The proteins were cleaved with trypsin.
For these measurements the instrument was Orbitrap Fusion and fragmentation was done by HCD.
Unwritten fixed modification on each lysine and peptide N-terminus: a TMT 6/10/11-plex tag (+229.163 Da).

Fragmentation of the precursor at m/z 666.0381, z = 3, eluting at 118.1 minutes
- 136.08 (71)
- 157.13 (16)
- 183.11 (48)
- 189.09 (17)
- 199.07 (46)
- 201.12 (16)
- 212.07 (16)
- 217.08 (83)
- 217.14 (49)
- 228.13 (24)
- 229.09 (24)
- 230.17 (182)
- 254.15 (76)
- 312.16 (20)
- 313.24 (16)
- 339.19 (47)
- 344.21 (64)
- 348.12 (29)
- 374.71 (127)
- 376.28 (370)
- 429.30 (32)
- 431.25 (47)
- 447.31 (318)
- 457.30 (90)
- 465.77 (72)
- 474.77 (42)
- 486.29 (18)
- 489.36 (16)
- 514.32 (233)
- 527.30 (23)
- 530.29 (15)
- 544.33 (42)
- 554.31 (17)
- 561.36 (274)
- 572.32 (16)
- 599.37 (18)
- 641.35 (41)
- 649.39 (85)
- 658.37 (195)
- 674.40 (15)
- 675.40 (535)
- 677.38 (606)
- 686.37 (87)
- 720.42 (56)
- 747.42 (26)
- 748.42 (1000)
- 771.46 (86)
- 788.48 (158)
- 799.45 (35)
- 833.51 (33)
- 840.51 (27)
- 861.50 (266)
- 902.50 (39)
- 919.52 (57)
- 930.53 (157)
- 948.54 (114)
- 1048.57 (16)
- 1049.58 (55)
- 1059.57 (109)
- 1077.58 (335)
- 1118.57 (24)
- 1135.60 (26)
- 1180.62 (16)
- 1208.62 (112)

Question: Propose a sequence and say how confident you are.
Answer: NLGYAISEMINNAK (near certain)

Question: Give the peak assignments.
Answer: Y immonium at 136.08 | int. IS-H2O at 183.11 | int. SE-CO at 189.09 | int. SE-H2O at 199.07 | int. IS at 201.12 | int. SE at 217.08 | int. IN at 228.13 | int. NN at 229.09 | intact tag at 230.17 | b_1 at 344.21 | int. SEM at 348.12 | y_1 at 376.28 | a_2 at 429.30 | y_2 at 447.31 | b_2 at 457.30 | b_3 at 514.32 | y_3-NH3 at 544.33 | y_3 at 561.36 | a_4 at 649.39 | y_4-NH3 at 658.37 | y_4 at 675.40 | b_4 at 677.38 | a_5 at 720.42 | b_5 at 748.42 | y_5-NH3 at 771.46 | y_5 at 788.48 | a_6 at 833.51 | b_6 at 861.50 | y_6-NH3 at 902.50 | y_6 at 919.52 | b_7-H2O at 930.53 | b_7 at 948.54 | y_7 at 1048.57 | a_8 at 1049.58 | b_8-H2O at 1059.57 | b_8 at 1077.58 | y_8-NH3 at 1118.57 | y_8 at 1135.60 | a_9 at 1180.62 | b_9 at 1208.62